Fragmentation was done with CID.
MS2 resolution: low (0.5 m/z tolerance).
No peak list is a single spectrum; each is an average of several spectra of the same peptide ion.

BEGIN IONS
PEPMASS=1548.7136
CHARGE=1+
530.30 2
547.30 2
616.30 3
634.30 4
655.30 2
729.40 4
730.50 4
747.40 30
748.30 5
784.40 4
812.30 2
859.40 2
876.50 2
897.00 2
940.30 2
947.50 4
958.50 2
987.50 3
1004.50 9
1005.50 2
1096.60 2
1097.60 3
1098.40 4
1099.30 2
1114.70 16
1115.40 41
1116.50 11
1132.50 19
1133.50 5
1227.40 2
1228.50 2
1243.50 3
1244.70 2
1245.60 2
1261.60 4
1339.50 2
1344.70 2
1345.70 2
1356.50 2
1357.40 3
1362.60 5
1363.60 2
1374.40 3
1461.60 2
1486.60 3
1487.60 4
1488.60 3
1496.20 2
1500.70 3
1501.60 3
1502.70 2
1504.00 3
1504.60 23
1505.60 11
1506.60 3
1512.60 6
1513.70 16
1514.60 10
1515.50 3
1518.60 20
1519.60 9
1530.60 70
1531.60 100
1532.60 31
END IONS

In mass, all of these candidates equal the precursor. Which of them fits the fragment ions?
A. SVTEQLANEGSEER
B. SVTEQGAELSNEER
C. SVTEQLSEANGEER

Which one? B, SVTEQGAELSNEER. Matching the b and y ions to the spectrum gives 9 for A, 13 for B and 8 for C.

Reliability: confident
Labelled peaks: 747.40 y6, 748.30 y6+i, 784.40 b8-H2O, 947.50 y8, 1004.50 y9, 1005.50 y9+i, 1115.40 y10-NH3, 1132.50 y10, 1133.50 y10+i, 1261.60 y11, 1362.60 y12, 1363.60 y12+i, 1530.60 parent-H2O